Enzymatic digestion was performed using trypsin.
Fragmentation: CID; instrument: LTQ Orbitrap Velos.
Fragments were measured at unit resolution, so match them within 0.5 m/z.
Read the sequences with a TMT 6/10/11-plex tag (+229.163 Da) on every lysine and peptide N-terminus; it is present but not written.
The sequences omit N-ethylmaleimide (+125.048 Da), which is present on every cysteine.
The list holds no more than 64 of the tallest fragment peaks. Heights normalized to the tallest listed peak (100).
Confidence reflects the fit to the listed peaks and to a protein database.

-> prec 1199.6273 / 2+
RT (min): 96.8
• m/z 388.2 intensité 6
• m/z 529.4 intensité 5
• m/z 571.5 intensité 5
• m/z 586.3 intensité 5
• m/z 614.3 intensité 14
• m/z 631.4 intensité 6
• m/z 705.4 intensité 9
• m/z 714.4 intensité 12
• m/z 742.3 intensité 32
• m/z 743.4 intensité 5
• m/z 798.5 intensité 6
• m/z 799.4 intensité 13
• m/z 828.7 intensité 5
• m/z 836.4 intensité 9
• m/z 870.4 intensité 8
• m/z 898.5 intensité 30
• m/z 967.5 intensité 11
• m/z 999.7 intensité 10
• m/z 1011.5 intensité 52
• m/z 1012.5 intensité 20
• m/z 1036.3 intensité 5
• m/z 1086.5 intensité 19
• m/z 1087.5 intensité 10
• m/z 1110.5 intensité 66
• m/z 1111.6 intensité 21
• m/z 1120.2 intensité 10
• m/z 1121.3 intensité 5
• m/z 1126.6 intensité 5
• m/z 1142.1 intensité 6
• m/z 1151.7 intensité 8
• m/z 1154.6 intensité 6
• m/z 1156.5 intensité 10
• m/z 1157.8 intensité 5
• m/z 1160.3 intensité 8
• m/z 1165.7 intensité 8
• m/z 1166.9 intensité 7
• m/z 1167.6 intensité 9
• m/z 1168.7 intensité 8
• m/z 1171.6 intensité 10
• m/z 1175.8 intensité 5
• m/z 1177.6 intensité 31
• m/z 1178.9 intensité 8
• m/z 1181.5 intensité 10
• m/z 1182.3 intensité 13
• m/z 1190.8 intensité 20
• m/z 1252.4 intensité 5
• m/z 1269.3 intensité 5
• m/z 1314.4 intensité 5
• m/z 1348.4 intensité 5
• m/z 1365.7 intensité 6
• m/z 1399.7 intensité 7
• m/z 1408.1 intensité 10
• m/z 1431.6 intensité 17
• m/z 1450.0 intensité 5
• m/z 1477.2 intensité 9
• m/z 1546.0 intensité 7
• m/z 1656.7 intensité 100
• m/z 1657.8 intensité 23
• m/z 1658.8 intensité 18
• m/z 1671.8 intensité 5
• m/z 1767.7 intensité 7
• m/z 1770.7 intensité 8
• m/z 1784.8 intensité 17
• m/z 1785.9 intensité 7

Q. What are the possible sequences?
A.
1) GTPEQPQCGFSNAVVQILR (firm)

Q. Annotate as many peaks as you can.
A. 529.4 = y(4)+ | 798.5 = y(7)+ +AVV | 999.7 = y(9)+ +SN | 1431.6 = y(12)+ +CGF | 1656.7 = y(14)+ +PQ | 1784.8 = y(15)+ +Q | 388.2 = b(2)+ +GT | 614.3 = b(4)+ +PE | 742.3 = b(5)+ +Q | 967.5 = b(7)+ +PQ | 1252.4 = b(9)+ +CG | 1399.7 = b(10)+ +F | 1671.8 = b(13)+ +SNA | 1770.7 = b(14)+ +V | 1767.7 = y(15)-NH3+ | 1177.6 = b(8)-H2O+ | 586.3 = a(4)+ | 714.4 = a(5)+ | 1167.6 = a(8)+ | 1190.8 = p-H2O++ | 743.4 = b(5)+ M+1 | 1657.8 = y(14)+ M+1 | 1785.9 = y(15)+ M+1

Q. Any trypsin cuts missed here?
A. No, none.